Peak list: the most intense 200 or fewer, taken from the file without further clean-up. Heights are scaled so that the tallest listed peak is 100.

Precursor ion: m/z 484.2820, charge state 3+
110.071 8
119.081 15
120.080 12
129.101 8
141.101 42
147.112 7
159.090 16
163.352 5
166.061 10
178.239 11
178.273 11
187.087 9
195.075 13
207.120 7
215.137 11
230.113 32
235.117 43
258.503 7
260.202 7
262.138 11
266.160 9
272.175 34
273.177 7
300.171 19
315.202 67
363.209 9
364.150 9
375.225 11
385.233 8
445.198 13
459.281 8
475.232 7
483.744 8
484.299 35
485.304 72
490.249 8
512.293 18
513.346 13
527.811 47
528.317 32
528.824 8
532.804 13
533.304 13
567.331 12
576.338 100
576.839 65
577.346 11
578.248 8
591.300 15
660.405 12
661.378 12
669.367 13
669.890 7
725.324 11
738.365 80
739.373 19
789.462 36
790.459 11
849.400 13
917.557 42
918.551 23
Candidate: IWPHKEFPLRK
Match confidence: 99%
Competing matches: nothing close
PTMs: none | Chemical formula: C71H107N19O14 | Precursor error: -0.2 ppm | Observed mass: 1449.824 Da
Fragment matches: 147.112 = y1, 513.346 = y4, 789.462 = y6, 917.557 = y7, 459.281 = y7++, 527.811 = y8++, 576.338 = y9++, 669.367 = y10++, 300.171 = b2, 129.101 = y1-H2O, 567.331 = y9-H2O++, 272.175 = a2, 110.071 = imm(H), 120.080 = imm(F), 159.090 = imm(W), 273.177 = a2 13C, 528.317 = y8++ 13C, 576.839 = y9++ 13C, 577.346 = y9++ 13C2, 790.459 = y6 13C
Looks chimeric with: TQFTDIDK [z=2] - 230.113 = b2, 262.138 = y2, 375.225 = y3, 490.249 = y4, 591.300 = y5, 738.365 = y6

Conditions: Digest: trypsin. How were the ions fragmented? By HCD.